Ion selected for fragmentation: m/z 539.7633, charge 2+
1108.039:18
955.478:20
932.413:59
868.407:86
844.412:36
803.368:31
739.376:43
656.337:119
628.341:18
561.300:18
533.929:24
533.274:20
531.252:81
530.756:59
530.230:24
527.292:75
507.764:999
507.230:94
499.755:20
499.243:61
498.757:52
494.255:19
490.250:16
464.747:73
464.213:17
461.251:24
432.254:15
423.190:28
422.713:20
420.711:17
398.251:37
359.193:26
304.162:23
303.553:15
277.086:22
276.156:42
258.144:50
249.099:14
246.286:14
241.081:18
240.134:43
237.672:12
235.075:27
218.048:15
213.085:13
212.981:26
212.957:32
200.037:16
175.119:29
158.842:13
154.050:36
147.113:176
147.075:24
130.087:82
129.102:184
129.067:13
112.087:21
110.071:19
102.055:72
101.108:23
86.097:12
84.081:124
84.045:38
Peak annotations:
* 84.045 = imm. E-H2O
* 84.081 = imm. K-NH3
* 86.097 = imm. L/I
* 101.108 = imm. K
* 102.055 = imm. E
* 112.087 = imm. R-NH3
* 129.102 = y1-H2O
* 130.087 = y1-NH3
* 147.113 = y1
* 258.144 = y2-H2O
* 276.156 = y2
* 359.193 = y3-CH4SO
* 398.251 = b3
* 423.190 = y3
* 507.764 = parent-CH4SO²⁺
* 527.292 = b4
* 530.756 = parent-H2O²⁺
* 531.252 = parent-NH3²⁺
* 628.341 = a5
* 656.337 = b5
* 739.376 = b6-CH4SO
* 803.368 = b6
* 932.413 = b7
Suggested sequence: RIQEEM[+15.9949]EK
Estimated probability: 99%
Modified residues: oxidation on M6 | Elemental formula: C43H75N13O17S | Mass error: -0.4 ppm | Matched intensity: 69% | Bond coverage: 5 of 7 | Protein match: Unconventional myosin-VI (MYO6, E1BPK6) | Protein's organism: Bos taurus

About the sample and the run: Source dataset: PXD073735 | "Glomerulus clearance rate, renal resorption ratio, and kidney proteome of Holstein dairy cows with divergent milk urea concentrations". Sample origin: Bos taurus. Recorded for this sample: strain: German Holstein; material: kidney cortex and medulla; medium: total mixed ration, 15% crude protein. Proteolytic enzyme: trypsin. Which instrument? Q Exactive HF.